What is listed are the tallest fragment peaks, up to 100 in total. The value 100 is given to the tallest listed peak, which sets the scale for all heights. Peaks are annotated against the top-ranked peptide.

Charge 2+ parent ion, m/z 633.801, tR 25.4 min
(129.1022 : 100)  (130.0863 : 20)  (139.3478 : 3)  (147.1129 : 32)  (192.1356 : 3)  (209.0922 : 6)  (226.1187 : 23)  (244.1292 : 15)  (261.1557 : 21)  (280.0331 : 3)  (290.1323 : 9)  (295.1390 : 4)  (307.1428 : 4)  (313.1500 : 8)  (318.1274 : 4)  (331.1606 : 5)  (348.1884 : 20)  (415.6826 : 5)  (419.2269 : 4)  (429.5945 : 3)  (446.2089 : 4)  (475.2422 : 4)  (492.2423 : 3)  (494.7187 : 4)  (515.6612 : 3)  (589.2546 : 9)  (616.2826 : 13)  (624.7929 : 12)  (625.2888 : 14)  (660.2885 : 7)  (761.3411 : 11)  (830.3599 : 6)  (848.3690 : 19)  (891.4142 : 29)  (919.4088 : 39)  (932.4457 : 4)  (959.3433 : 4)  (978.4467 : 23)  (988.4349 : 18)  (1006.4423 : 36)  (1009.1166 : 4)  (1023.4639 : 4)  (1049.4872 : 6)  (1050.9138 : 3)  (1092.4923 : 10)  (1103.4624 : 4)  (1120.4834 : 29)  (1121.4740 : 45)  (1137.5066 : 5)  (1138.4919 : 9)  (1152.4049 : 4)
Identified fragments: 147.1129 is y1, 261.1557 is y2, 348.1884 is y3, 419.2269 is y4, 475.2422 is y9^2, 318.1274 is b2, 589.2546 is b4, 660.2885 is b5, 761.3411 is b6, 848.3690 is b7, 919.4088 is b8, 1006.4423 is b9, 1120.4834 is b10, 129.1022 is y1-H2O, 130.0863 is y1-NH3, 244.1292 is y2-NH3, 331.1606 is y3-NH3, 932.4457 is y9-NH3, 830.3599 is b7-H2O, 415.6826 is b7-H2O^2, 988.4349 is b9-H2O, 494.7187 is b9-H2O^2, 1103.4624 is b10-NH3, 290.1323 is a2, 891.4142 is a8, 978.4467 is a9, 1092.4923 is a10, 624.7929 is prec-H2O^2, 625.2888 is prec-NH3^2
Candidate sequences:
1. MWRDATSASNK: firm
Modifications: none; Molecular formula: C52H83N17O18S; Share of listed intensity explained: 76%; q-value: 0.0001; Source protein: Coatomer subunit beta' (LOC113504086, A0A7E5WNS7); Location: 789-799; Organism: Trichoplusia ni; Observed mass: 1265.587 Da; Order not fixed by the main ion series: M1-W2, R3-D4

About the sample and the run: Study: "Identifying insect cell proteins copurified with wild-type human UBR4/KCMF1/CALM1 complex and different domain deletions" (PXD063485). The sample derives from Trichoplusia ni. Sample conditions: strain: High Five cells; material: purified recombinant human UBR4/KCMF1/CALM1 complex with copurified insect proteins; extract: HisTrap affinity and size-exclusion purification. Digested with trypsin. Instrument and fragmentation method: Orbitrap Exploris 480, HCD.